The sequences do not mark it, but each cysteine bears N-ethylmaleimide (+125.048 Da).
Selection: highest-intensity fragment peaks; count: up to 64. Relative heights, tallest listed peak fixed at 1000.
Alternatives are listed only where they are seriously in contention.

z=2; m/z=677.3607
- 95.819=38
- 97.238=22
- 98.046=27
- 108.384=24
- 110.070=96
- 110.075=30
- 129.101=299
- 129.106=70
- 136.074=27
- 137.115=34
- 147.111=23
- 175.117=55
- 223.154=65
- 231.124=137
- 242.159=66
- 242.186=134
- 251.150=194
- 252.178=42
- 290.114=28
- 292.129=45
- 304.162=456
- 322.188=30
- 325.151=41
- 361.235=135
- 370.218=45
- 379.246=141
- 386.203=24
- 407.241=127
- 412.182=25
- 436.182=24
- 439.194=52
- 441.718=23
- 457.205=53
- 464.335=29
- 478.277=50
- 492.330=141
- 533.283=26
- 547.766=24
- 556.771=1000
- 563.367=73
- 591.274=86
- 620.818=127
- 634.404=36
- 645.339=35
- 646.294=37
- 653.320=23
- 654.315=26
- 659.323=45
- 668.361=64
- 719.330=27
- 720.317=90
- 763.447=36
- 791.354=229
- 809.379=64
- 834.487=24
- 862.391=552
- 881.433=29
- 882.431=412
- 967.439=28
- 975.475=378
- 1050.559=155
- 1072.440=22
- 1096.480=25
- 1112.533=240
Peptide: IKHLAAEATDER
Reliability: 99%
Modifications: none
Chemical formula: C57H96N18O20
Mass error: +1.5 ppm
Explained intensity: 68%
Bonds covered: 10 of 11
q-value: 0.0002
Protein: 60S ribosomal export protein NMD3 (Nmd3, Q9UB80)
Organism: Drosophila melanogaster
Neutral mass: 1352.707 Da
Annotated peaks:
110.070 imm(H)
175.117 y1
223.154 int. HL-CO
242.186 b2
251.150 int. HL
304.162 y2
322.188 int. HLA
361.235 b3-H2O
379.246 b3
464.335 a4
492.330 b4
547.766 y10-H2O 2+
556.771 y10 2+
563.367 b5
591.274 y5
620.818 y11 2+
634.404 b6
668.361 precursor-H2O 2+
720.317 y6
763.447 b7
791.354 y7
834.487 b8
862.391 y8
975.475 y9
1050.559 b10
1112.533 y10

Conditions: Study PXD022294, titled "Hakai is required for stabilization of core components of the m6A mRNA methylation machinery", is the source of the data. This sample is of Drosophila melanogaster origin. Conditions of this sample: strain: S2R+; material: cells; silac mix: Hakai knockdown (heavy) vs lacZ control knockdown (light), forward. The protease used was trypsin. Note that the data were acquired on Q Exactive Plus with HCD fragmentation.